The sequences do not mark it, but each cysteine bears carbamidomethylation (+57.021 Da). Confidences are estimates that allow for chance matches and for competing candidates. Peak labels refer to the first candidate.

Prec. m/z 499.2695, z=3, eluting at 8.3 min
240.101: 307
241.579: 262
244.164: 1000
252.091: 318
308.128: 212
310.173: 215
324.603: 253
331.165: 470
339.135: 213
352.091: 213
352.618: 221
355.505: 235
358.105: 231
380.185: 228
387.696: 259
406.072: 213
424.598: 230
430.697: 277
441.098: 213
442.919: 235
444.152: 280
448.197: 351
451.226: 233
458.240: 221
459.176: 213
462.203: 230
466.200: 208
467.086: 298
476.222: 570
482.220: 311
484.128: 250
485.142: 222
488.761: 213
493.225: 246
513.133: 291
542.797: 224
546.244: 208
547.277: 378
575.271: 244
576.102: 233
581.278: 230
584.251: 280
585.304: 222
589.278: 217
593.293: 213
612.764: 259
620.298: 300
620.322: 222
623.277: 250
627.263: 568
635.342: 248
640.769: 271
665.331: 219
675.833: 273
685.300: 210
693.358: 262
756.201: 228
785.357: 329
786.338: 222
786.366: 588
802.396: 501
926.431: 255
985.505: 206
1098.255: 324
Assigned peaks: 244.164: y2, 802.396: b7, 785.357: b7-NH3, 585.304: y10++, 458.240: b8++, 665.331: b6, 310.173: b3-NH3
Likeliest peptide: LNVSHNHISHIPK
Match probability: 30%
Runners-up: another sequence or form 70%

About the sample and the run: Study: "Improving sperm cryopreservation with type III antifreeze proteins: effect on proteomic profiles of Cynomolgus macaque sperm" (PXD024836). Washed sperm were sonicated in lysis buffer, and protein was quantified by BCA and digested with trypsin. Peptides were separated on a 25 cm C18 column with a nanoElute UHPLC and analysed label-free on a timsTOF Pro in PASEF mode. Protease for the digest: trypsin. Tandem mass spectra were obtained on timsTOF Pro.